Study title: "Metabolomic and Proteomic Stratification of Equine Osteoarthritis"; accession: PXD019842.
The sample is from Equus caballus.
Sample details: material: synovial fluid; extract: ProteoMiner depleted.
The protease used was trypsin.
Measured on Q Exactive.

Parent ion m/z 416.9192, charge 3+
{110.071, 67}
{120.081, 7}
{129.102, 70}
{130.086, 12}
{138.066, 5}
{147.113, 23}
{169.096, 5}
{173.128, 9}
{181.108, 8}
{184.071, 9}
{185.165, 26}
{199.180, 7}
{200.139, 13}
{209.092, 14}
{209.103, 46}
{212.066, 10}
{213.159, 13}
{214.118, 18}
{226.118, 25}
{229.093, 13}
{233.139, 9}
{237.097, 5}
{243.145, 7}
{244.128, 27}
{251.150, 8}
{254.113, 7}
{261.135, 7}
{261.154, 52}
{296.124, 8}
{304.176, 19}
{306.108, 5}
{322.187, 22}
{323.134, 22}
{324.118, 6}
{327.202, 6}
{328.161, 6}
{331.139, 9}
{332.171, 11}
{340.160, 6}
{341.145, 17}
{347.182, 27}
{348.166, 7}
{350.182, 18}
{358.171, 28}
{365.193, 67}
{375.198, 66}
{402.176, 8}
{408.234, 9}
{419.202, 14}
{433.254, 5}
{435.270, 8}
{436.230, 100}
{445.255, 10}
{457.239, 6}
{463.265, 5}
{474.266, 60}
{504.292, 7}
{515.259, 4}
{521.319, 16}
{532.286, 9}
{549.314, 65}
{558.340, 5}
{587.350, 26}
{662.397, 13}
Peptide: NLHALILVNNK
How sure: 99%
Mods: none
Formula: C56H97N17O15
Calculated monoisotopic mass: 1247.7350 Da
Matched intensity: 77%
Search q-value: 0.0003
Protein match: Decorin (DCN, O46542)
Residues: 107-117
Measured neutral mass: 1247.736 Da
Interpreted peaks:
| m/z | ion |
|---|---|
| 147.113 | y1+ |
| 261.154 | y2+ |
| 375.198 | y3+ |
| 474.266 | y4+ |
| 587.350 | y5+ |
| 365.193 | b3+ |
| 436.230 | b4+ |
| 549.314 | b5+ |
| 662.397 | b6+ |
| 129.102 | y1-H2O+ |
| 130.086 | y1-NH3+ |
| 243.145 | y2-H2O+ |
| 244.128 | y2-NH3+ |
| 358.171 | y3-NH3+ |
| 457.239 | y4-NH3+ |
| 347.182 | b3-H2O+ |
| 348.166 | b3-NH3+ |
| 419.202 | b4-NH3+ |
| 532.286 | b5-NH3+ |
| 200.139 | a2+ |
| 408.234 | a4+ |
| 521.319 | a5+ |
| 181.108 | int(HA-CO) |
| 185.165 | int(LV-CO) |
| 209.103 | int(HA) |
| 213.159 | int(LV) |
| 214.118 | int(VN) |
| 229.093 | int(NN) |
| 251.150 | int(LH) |
| 322.187 | int(LHA) |
| 327.202 | int(LVN) |
| 328.161 | int(VNN) |
| 435.270 | int(LHAL) |
| 110.071 | imm H |